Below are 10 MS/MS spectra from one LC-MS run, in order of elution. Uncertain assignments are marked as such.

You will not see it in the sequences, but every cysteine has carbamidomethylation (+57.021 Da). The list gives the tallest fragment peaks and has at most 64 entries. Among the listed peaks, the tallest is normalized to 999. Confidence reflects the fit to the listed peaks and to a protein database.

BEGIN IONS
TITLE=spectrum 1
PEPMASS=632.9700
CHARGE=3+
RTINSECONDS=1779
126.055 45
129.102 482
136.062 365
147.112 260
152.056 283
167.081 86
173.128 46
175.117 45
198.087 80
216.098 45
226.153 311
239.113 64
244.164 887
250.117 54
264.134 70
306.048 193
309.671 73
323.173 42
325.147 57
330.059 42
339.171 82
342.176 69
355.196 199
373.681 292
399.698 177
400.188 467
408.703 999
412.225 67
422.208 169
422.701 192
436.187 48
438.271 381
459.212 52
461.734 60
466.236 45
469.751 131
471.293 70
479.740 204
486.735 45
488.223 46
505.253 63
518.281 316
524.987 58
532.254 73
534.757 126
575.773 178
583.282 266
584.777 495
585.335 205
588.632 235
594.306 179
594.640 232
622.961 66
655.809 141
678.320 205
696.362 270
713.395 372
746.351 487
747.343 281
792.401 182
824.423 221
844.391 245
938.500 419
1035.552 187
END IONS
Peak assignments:
| m/z | ion |
|---|---|
| 147.11 | y1 |
| 244.16 | y2 |
| 471.29 | y4 |
| 585.34 | y5 |
| 713.40 | y6 |
| 938.50 | y8 |
| 469.75 | y8²⁺ |
| 1035.55 | y9 |
| 518.28 | y9²⁺ |
| 216.10 | b2 |
| 129.10 | y1-H2O |
| 226.15 | y2-H2O |
| 355.20 | y3-NH3 |
| 696.36 | y6-NH3 |
| 824.42 | y7-NH3 |
| 198.09 | b2-H2O |
| 412.23 | b4-H2O |
| 678.32 | b6-NH3 |
| 339.17 | b6-H2O²⁺ |
| 479.74 | b9-H3PO4²⁺ |
| 342.18 | int QNV |
Likeliest peptide: QSLTHQS(ph)PPQQNVQPK
Est. probability: 90%
Other possibilities: QSLT(ph)HQSPPQQNVQPK 5%

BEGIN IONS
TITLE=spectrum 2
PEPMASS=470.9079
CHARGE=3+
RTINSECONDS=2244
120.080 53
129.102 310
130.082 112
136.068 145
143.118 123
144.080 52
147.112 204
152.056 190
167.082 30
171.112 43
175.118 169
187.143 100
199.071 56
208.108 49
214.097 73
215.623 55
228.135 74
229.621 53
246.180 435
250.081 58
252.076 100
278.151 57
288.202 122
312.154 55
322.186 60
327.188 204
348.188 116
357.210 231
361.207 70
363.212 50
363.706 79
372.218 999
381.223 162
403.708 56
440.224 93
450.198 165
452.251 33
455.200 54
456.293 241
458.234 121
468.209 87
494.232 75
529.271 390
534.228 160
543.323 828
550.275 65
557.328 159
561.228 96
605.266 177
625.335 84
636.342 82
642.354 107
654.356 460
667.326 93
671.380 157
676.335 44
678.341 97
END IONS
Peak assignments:
| m/z | ion |
|---|---|
| 175.12 | y1 |
| 288.20 | y2 |
| 455.20 | y3 |
| 458.23 | b4 |
| 229.62 | b4²⁺ |
| 529.27 | b5 |
| 642.35 | b6 |
| 456.29 | y4-H3PO4 |
| 543.32 | y5-H3PO4 |
| 671.38 | y6-H3PO4 |
| 440.22 | b4-H2O |
Likeliest peptide: KNNTALQSVS(ph)LR
Est. probability: 98%
Other possibilities: none found

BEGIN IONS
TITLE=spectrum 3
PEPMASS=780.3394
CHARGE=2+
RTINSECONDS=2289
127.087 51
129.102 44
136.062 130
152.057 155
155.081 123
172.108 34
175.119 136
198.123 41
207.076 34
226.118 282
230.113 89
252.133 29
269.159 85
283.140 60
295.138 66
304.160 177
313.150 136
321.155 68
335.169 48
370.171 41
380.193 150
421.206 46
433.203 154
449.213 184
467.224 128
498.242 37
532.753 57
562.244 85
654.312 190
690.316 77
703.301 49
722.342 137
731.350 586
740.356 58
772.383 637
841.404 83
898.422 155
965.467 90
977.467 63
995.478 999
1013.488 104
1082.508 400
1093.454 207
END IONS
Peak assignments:
| m/z | ion |
|---|---|
| 175.12 | y1 |
| 304.16 | y2 |
| 433.20 | y3 |
| 562.24 | y4 |
| 772.38 | y6 |
| 1093.45 | y9 |
| 703.30 | y12²⁺ |
| 155.08 | b2 |
| 252.13 | b3 |
| 380.19 | b4 |
| 467.22 | b5 |
| 841.40 | y7-H3PO4 |
| 421.21 | y7-H3PO4²⁺ |
| 898.42 | y8-H3PO4 |
| 995.48 | y9-H3PO4 |
| 498.24 | y9-H3PO4²⁺ |
| 1082.51 | y10-H3PO4 |
| 654.31 | y12-H3PO4²⁺ |
| 449.21 | b5-H2O |
| 690.32 | b8-H3PO4 |
| 127.09 | a2 |
| 731.35 | p-H3PO4²⁺ |
| 198.12 | int PQ-CO |
| 226.12 | int PQ |
| 283.14 | int GPQ |
| 295.14 | int PQS-H2O |
| 313.15 | int PQS |
| 370.17 | int GPQS |
Likeliest peptide: PGPQSPGS(ph)PLEEER
Est. probability: 99%
Other possibilities: none found

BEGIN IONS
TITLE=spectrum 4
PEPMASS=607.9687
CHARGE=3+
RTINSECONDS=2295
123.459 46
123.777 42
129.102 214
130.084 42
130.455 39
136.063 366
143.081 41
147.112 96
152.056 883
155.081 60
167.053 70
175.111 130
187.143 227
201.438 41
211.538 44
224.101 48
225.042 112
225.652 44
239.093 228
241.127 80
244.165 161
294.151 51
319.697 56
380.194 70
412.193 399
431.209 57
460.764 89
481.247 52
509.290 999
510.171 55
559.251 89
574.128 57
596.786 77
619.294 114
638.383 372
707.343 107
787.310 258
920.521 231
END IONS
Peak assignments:
| m/z | ion |
|---|---|
| 147.11 | y1 |
| 244.17 | y2 |
| 638.38 | y6 |
| 319.70 | y6²⁺ |
| 920.52 | y9 |
| 460.76 | y9²⁺ |
| 509.29 | y10²⁺ |
| 510.17 | b4 |
| 129.10 | y1-H2O |
| 412.19 | b4-H3PO4 |
| 707.34 | b7-H3PO4 |
| 787.31 | b7-H2O |
| 155.08 | int PG |
| 380.19 | int PPGQ |
Likeliest peptide: RGES(ph)PPTPPGQPPISPK
Est. probability: 90%
Other possibilities: none found

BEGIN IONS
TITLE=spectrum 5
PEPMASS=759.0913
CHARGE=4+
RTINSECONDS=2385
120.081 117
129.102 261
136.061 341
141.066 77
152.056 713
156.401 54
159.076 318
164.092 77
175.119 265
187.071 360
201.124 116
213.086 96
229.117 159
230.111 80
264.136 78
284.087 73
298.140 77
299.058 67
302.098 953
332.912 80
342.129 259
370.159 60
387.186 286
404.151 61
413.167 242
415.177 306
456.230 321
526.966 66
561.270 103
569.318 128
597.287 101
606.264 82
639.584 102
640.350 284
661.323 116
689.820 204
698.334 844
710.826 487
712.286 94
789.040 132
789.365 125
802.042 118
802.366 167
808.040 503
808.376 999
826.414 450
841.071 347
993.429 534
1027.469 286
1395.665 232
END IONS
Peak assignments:
| m/z | ion |
|---|---|
| 175.12 | y1 |
| 456.23 | y4 |
| 569.32 | y5 |
| 640.35 | y6 |
| 826.41 | y8 |
| 1395.67 | y13 |
| 698.33 | y13²⁺ |
| 187.07 | b2 |
| 302.10 | b3 |
| 415.18 | b4 |
| 597.29 | y11-H2O²⁺ |
| 689.82 | y13-NH3²⁺ |
| 284.09 | b3-H2O |
| 159.08 | a2 |
| 387.19 | a4 |
Likeliest peptide: GEDLVGS(ph)LN(deam)GGHANVHPSQEQGEALSGHR
Est. probability: 75%
Other possibilities: GEDLVGS(ph)LNGGHAN(deam)VHPSQEQGEALSGHR 15%

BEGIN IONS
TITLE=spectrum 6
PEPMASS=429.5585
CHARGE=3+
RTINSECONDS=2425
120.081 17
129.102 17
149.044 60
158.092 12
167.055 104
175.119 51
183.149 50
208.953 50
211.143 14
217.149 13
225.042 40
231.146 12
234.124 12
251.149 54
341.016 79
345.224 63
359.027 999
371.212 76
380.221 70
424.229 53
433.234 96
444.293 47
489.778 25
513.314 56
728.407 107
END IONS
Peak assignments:
| m/z | ion |
|---|---|
| 175.12 | y1 |
| 345.22 | y3 |
| 444.29 | y4 |
| 211.14 | b2 |
| 231.15 | b4²⁺ |
| 158.09 | y1-NH3 |
| 513.31 | y5-H3PO4 |
| 728.41 | y7-H3PO4 |
| 433.23 | y8-H3PO4²⁺ |
| 489.78 | y9-H3PO4²⁺ |
| 183.15 | a2 |
Likeliest peptide: PLLHSQS(ph)VGLR
Est. probability: 75%
Other possibilities: PLLHS(ph)QSVGLR 20%

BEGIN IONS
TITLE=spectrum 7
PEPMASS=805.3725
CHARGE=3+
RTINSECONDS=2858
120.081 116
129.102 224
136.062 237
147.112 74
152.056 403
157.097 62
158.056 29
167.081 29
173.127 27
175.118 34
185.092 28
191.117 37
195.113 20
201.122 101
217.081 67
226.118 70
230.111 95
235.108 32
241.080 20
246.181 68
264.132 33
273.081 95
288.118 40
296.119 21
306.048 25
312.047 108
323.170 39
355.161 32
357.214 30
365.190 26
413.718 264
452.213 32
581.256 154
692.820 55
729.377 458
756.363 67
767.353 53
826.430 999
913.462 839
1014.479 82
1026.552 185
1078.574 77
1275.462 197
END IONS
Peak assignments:
| m/z | ion |
|---|---|
| 147.11 | y1 |
| 246.18 | y2 |
| 729.38 | y6 |
| 365.19 | y6²⁺ |
| 826.43 | y7 |
| 413.72 | y7²⁺ |
| 913.46 | y8 |
| 1026.55 | y9 |
| 129.10 | y1-H2O |
| 357.21 | y3-H2O |
| 191.12 | a2 |
| 157.10 | int SP-CO |
| 167.08 | int SP-H2O |
| 173.13 | int IS-CO |
| 185.09 | int SP |
| 195.11 | int PP |
| 201.12 | int IS |
| 217.08 | int TD |
| 226.12 | int PQ |
| 323.17 | int PPQ |
| 355.16 | int PQE |
| 452.21 | int PPQE |
| 581.26 | int PPQEE |
| 120.08 | imm(F) |
Likeliest peptide: AFKTES(ph)GEETDLISPPQEEVK
Est. probability: 45%
Other possibilities: AFKT(ph)ESGEETDLISPPQEEVK 25%; AFKTESGEET(ph)DLISPPQEEVK 15%

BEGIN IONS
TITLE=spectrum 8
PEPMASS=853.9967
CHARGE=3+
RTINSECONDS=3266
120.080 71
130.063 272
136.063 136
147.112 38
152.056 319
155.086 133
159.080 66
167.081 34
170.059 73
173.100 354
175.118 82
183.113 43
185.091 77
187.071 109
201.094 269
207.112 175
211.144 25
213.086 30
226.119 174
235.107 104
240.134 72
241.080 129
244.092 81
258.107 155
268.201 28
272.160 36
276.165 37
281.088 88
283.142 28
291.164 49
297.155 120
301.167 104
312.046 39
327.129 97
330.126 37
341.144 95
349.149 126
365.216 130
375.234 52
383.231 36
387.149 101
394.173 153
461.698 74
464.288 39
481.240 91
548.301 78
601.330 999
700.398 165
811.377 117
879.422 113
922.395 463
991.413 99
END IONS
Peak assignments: no assignments
Likeliest peptide: no peptide assigned

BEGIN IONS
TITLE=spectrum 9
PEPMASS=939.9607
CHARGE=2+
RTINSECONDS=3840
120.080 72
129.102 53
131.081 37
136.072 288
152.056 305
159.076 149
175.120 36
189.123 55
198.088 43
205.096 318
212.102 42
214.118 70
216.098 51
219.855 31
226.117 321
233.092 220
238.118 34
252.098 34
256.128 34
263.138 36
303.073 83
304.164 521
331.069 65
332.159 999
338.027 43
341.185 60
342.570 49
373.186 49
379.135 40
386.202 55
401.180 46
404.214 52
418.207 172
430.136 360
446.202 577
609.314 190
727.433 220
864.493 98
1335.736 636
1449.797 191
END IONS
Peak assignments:
| m/z | ion |
|---|---|
| 189.12 | y2 |
| 404.21 | y4 |
| 727.43 | y7 |
| 864.49 | y8 |
| 1335.74 | y12 |
| 331.07 | b2 |
| 430.14 | b3 |
| 386.20 | y4-H2O |
| 233.09 | b2-H3PO4 |
| 332.16 | b3-H3PO4 |
| 446.20 | b4-H3PO4 |
| 303.07 | a2 |
| 131.08 | int SA-CO |
| 159.08 | int SA |
| 198.09 | int QS-H2O |
| 212.10 | int NP |
| 214.12 | int VN |
| 216.10 | int QS |
| 226.12 | int PQ |
| 263.14 | int YV |
| 373.19 | int PQF |
| 609.31 | int PQFVH |
| 120.08 | imm(F) |
Likeliest peptide: S(ph)YVNPQFVHPILQSAV
Est. probability: 90%
Other possibilities: none found

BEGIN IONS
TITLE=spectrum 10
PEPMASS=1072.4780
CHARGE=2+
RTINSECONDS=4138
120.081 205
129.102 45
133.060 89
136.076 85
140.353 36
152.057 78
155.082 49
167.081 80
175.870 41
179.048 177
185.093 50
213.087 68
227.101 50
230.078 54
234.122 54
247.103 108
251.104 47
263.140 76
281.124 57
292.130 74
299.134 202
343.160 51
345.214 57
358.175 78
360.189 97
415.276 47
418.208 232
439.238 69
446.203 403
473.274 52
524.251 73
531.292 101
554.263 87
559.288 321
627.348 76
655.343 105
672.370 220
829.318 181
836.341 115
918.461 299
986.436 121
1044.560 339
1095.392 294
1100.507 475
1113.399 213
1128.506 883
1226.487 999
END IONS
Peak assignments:
| m/z | ion |
|---|---|
| 133.06 | y1 |
| 247.10 | y3 |
| 360.19 | y4 |
| 473.27 | y5 |
| 918.46 | y9 |
| 1113.40 | b9 |
| 1226.49 | b10 |
| 836.34 | b14²⁺ |
| 230.08 | y3-NH3 |
| 343.16 | y4-NH3 |
| 439.24 | b4-H3PO4 |
| 554.26 | b5-H3PO4 |
| 829.32 | b7-H3PO4 |
| 1095.39 | b9-H2O |
| 1128.51 | b10-H3PO4 |
| 167.08 | int PS-H2O |
| 185.09 | int PS |
| 281.12 | int PSN-H2O |
| 299.13 | int PSN |
| 446.20 | int PSNF |
| 559.29 | int PSNFL |
| 672.37 | int PSNFLL |
| 120.08 | imm(F) |
Likeliest peptide: RVNS(ph)DCDSVLPSNFLLGGN
Est. probability: 98%
Other possibilities: none found

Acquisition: The biological material was derived from Homo sapiens. Recorded for this sample: material: cancer cell line. Digestion enzyme: trypsin. Note that the instrument was Q Exactive Plus.